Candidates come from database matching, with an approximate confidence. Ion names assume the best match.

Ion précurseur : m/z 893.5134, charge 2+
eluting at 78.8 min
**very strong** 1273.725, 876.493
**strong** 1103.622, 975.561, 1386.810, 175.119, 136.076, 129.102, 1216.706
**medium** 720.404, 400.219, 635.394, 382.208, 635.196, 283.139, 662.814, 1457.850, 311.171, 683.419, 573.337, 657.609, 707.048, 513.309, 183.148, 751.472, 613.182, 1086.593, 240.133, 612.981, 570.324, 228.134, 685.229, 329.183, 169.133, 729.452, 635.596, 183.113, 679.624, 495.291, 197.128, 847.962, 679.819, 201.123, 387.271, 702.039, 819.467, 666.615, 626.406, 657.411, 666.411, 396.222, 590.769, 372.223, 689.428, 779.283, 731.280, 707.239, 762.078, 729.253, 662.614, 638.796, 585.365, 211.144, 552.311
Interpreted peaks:
175.119 y1 +R
387.271 y3 +IV
573.337 y5 +GE
720.404 y6 +F
819.467 y7 +V
876.493 y8 +G
975.561 y9 +V
1103.622 y10 +Q
552.311 y10^2
1216.706 y11 +L
1273.725 y12 +G
1386.810 y13 +L
1457.850 y14 +A
228.134 b3 +AGV
329.183 b4 +T
400.219 b5 +A
513.309 b6 +L
570.324 b7 +G
1086.593 y10-17
311.171 b4-18
382.208 b5-18
495.291 b6-18
372.223 a5
183.113 int(VT-18)
201.123 int(VT)
Likeliest peptide: AGVTALGLQVGVFGEIVR - 0.99
Mods: none
Molecular formula: C81H136N22O23
Mass error: -1.5 ppm
Explained intensity: 58%
Cleavages seen: 13 of 17
Precursor neutral mass: 1785.012 Da

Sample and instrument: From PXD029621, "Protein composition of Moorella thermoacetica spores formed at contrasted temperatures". Material from Moorella thermoacetica ATCC 39073 was analysed. Experimental condition: strain: ATCC 39073; material: spores; treatment: sporulation at 55 °C; medium: meat liver agar; extract: total spore protein extract. The proteins underwent trypsin digestion. Measured on Exactive Plus (HCD).